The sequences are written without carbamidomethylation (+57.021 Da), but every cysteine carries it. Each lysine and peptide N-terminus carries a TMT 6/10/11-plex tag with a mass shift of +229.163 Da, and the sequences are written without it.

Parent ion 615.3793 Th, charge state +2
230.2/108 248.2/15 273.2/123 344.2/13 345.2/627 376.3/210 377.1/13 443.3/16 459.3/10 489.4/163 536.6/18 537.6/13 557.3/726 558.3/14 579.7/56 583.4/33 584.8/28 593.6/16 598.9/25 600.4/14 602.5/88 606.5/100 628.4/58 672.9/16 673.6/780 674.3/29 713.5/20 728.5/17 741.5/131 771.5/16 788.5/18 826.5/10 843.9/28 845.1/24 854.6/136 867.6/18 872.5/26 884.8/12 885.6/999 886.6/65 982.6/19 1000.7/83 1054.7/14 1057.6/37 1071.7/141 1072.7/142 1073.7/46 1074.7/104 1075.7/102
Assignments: y_1 at 376.3 | y_2 at 489.4 | y_3 at 602.5 | y_4 at 673.6 | y_6 at 885.6 | b_1 at 345.2 | b_3 at 557.3 | b_4 at 628.4 | b_5 at 741.5 | b_6 at 854.6 | a_5 at 713.5 | parent-18^2 at 606.5 | b_3 M+1 at 558.3 | y_6 M+1 at 886.6
Leading candidate: DPDALLK
Probability correct: 0.99
Other candidates: n/a
Calculated mass: 1228.7433 Da
Share of listed intensity explained: 75%
Taxon: Homo sapiens
Measured neutral mass: 1228.744 Da

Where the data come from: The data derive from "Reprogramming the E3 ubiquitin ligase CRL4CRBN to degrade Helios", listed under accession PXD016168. The sample comes from Homo sapiens. The sample: run type: fraction series; strain: Jurkat; material: cells; health: T-cell acute lymphoblastic leukemia cell line; time: 4 hours; tmt channels: vehicle (DMSO) x3, ALV1 1 µM, ALV2 1 µM; fraction: 23. The proteins underwent trypsin digestion. Mass spectrometer Orbitrap Fusion Lumos, fragmentation CID. Fragment tolerance: 0.5 m/z.